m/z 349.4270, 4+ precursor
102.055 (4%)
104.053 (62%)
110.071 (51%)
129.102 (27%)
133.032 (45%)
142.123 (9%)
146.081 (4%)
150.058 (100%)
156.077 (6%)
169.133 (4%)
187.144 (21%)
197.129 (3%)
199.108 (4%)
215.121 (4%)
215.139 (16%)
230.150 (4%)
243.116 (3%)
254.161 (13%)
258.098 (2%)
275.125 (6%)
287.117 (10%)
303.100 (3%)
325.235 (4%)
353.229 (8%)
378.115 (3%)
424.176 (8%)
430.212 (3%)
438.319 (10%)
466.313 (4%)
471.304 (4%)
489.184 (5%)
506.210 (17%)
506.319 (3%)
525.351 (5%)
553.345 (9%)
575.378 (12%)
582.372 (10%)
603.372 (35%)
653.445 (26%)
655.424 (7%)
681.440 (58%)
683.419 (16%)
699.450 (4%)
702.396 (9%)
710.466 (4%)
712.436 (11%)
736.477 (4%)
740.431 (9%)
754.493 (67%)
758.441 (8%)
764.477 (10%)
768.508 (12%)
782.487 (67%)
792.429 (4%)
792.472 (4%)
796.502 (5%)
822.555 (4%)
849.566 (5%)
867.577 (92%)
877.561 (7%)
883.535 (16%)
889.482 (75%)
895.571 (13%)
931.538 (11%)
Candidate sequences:
* KMMDPRVLHHM - 99%
PTMs: none
Share of listed intensity explained: 36%
Taxon: Homo sapiens
Marked peaks:
102.055 (4%) ?
104.053 (62%) M immonium
110.071 (51%) H immonium
129.102 (27%) ?
133.032 (45%) ?
142.123 (9%) ?
146.081 (4%) ?
150.058 (100%) y1
156.077 (6%) ?
169.133 (4%) ?
187.144 (21%) ?
197.129 (3%) ?
199.108 (4%) ?
215.121 (4%) ?
215.139 (16%) ?
230.150 (4%) ?
243.116 (3%) b2-NH3
254.161 (13%) ?
258.098 (2%) ?
275.125 (6%) ?
287.117 (10%) y2
303.100 (3%) ?
325.235 (4%) ?
353.229 (8%) int(PRV)
378.115 (3%) int(MMD)
424.176 (8%) y3
430.212 (3%) ?
438.319 (10%) ?
466.313 (4%) int(PRVL)
471.304 (4%) ?
489.184 (5%) b4-NH3
506.210 (17%) b4
506.319 (3%) int(RVLH)
525.351 (5%) ?
553.345 (9%) ?
575.378 (12%) ?
582.372 (10%) ?
603.372 (35%) int(PRVLH)
653.445 (26%) ?
655.424 (7%) ?
681.440 (58%) ?
683.419 (16%) ?
699.450 (4%) ?
702.396 (9%) ?
710.466 (4%) ?
712.436 (11%) ?
736.477 (4%) ?
740.431 (9%) int(PRVLHH)
754.493 (67%) ?
758.441 (8%) ?
764.477 (10%) ?
768.508 (12%) ?
782.487 (67%) ?
792.429 (4%) y6
792.472 (4%) ?
796.502 (5%) ?
822.555 (4%) ?
849.566 (5%) ?
867.577 (92%) ?
877.561 (7%) ?
883.535 (16%) ?
889.482 (75%) y7
895.571 (13%) ?
931.538 (11%) ?

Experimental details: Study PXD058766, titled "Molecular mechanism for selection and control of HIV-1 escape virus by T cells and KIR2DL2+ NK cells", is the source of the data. The study covers Homo sapiens and Human immunodeficiency virus 1. Conditions of this sample: strain: CD4.221-C*12:02; material: B lymphoblastoid cells; treatment: HIV-1 NL4-3 PolV472A infection; genotype: virus Pol V472A mutant; time: 3 days post infection; extract: HLA class I peptides (W6/32 immunoprecipitation); fraction: odd fraction pool. There was no protease digestion in this experiment. The peptides were measured on Q Exactive HF.